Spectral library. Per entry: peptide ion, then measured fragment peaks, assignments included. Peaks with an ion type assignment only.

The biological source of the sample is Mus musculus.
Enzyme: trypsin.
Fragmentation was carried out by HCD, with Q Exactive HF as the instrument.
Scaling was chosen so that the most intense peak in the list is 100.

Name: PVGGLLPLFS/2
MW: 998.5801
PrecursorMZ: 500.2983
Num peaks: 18
120.081 100 imm. F
169.134 12 a2+
183.149 13 LP-CO internal
197.129 5 b2+
211.144 14 LP internal
228.134 4 GGL internal
235.107 3 y2-H2O+
253.119 14 y2+
254.148 4 b3+
311.171 8 b4+
341.217 4 GGLL internal
396.261 9 a5+
424.256 19 b5+
509.344 10 a6+
537.340 29 b6+
634.391 7 b7+
719.486 4 a8+
747.477 6 b8+
Conf.: 0.99

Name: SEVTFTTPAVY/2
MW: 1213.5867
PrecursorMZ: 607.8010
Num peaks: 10
120.081 92 imm. F
136.076 100 imm. Y
182.081 57 y1+
189.087 22 a2+
217.082 36 b2+
268.165 21 PAV internal
270.145 11 TPA internal
281.149 13 y2+
316.150 11 b3+
449.240 13 y4+
Conf.: 0.99

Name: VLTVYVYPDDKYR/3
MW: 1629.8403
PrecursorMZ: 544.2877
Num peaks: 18
136.076 82 imm. Y
173.128 39 TV-CO internal
175.119 12 y1+
185.165 100 a2+
201.123 21 TV internal
213.159 52 b2+
235.143 48 VY-CO internal
263.139 30 VY internal
296.197 14 b3-H2O+
364.186 17 TVY internal
397.195 19 y6++
466.276 17 y3+
478.725 11 y7++
581.303 17 y4+
647.336 11 b11++
793.382 56 y6+
956.445 30 y7+
1055.505 13 y8+
Conf.: 0.99

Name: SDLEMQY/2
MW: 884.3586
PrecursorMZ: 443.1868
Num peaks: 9
136.076 100 imm. Y
175.071 13 a2+
182.081 65 y1+
203.066 20 b2+
292.129 14 y2-H2O+
293.113 26 y2-NH3+
316.150 32 b3+
417.199 7 a4+
445.193 22 b4+
Conf.: 0.90